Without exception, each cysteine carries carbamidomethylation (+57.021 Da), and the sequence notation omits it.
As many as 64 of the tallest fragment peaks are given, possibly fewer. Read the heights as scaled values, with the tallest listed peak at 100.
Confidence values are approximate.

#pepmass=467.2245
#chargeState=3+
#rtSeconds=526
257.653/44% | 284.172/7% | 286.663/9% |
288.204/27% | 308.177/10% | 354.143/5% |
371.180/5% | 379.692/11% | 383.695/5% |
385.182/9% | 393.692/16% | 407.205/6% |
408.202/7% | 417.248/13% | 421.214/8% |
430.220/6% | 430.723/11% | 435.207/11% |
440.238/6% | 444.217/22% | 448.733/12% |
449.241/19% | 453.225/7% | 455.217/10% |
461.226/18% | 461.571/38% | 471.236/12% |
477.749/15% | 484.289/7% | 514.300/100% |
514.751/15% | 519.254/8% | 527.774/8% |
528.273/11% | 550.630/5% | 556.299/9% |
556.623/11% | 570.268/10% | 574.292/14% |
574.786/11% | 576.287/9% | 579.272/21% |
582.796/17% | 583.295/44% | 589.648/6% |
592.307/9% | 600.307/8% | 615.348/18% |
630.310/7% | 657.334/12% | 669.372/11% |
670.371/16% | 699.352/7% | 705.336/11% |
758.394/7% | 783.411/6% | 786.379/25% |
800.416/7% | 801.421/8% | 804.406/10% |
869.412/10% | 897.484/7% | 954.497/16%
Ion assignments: prec-H2O+++ (461.226), y7++ (471.236), y8++ (514.751), y9-H2O++ (570.268), y4 (576.287), y9++ (579.272), y5 (705.336), y6 (804.406)
Candidate peptides:
#1 EIESHVEHTYR | confident, 99%
Modified residues: none
Molecular formula: C60H90N18O21
Share of listed intensity explained: 12%
Bonds covered: 6 of 10
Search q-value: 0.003
Protein: GAF domain protein (MXAN_6298, Q1CYV0)
Protein positions: 386-396
Taxon: Myxococcus xanthus
Measured neutral mass: 1398.652 Da
Residues whose order the peaks leave open: E1-I2, H8-R11
Probable second peptide in the scan: KRDEAGETPELR, 3+, precursor 467.58. Ions: y2 (288.204), y3 (417.248), y4 (514.300), y5 (615.348), b6 (657.334), b7 (786.379)

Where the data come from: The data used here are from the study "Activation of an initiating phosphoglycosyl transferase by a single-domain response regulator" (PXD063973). Sample from Myxococcus xanthus DK 1622. Experimental condition: strain: DK1622 background; material: cells. For digestion, trypsin was used. Run on Orbitrap Exploris 480, fragmented with HCD.